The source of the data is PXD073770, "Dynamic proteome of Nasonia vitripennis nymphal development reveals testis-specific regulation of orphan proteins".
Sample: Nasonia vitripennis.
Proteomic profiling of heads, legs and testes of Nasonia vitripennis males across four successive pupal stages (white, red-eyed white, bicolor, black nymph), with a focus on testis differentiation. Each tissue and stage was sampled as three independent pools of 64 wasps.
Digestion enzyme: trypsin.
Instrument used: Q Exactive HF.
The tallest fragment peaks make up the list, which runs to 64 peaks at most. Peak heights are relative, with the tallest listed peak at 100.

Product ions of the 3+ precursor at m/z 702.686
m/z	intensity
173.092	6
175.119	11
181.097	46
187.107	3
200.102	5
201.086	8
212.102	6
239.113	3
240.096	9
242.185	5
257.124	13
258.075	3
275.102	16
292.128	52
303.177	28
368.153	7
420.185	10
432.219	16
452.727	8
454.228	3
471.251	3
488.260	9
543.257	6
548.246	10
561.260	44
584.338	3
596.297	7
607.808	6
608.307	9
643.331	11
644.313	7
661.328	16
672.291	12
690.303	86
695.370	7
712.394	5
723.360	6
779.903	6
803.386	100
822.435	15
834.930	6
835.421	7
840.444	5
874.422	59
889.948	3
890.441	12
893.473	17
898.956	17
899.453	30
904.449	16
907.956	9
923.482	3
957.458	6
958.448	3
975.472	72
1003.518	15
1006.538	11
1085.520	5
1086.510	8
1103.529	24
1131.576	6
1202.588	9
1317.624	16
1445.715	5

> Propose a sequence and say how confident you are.
YQQQLKDVQTALEEEQR
Match probability: 0.99

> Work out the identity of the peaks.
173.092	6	TA internal
175.119	11	y1
181.097	46	?
187.107	3	?
200.102	5	?
201.086	8	?
212.102	6	?
239.113	3	?
240.096	9	?
242.185	5	LK internal
257.124	13	QQ internal
258.075	3	?
275.102	16	b2-NH3
292.128	52	b2
303.177	28	y2
368.153	7	?
420.185	10	b3
432.219	16	y3
452.727	8	b7 2+
454.228	3	?
471.251	3	KDVQ internal
488.260	9	?
543.257	6	?
548.246	10	b4
561.260	44	y4
584.338	3	?
596.297	7	?
607.808	6	b10-H2O 2+
608.307	9	b10-NH3 2+
643.331	11	?
644.313	7	?
661.328	16	b5
672.291	12	y5-H2O
690.303	86	y5
695.370	7	?
712.394	5	?
723.360	6	y12 2+
779.903	6	y13 2+
803.386	100	y6
822.435	15	?
834.930	6	y14-H2O 2+
835.421	7	y14-NH3 2+
840.444	5	?
874.422	59	y7
889.948	3	?
890.441	12	?
893.473	17	?
898.956	17	y15-H2O 2+
899.453	30	y15-NH3 2+
904.449	16	b7
907.956	9	y15 2+
923.482	3	?
957.458	6	y8-H2O
958.448	3	y8-NH3
975.472	72	y8
1003.518	15	b8
1006.538	11	?
1085.520	5	y9-H2O
1086.510	8	y9-NH3
1103.529	24	y9
1131.576	6	b9
1202.588	9	y10
1317.624	16	y11
1445.715	5	y12

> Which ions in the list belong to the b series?
b2, b3, b4, b5, b7, b8 and b9.

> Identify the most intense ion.
mz=803.386; ion=y6; description=the last 6 residues (LEEEQR), charge 1+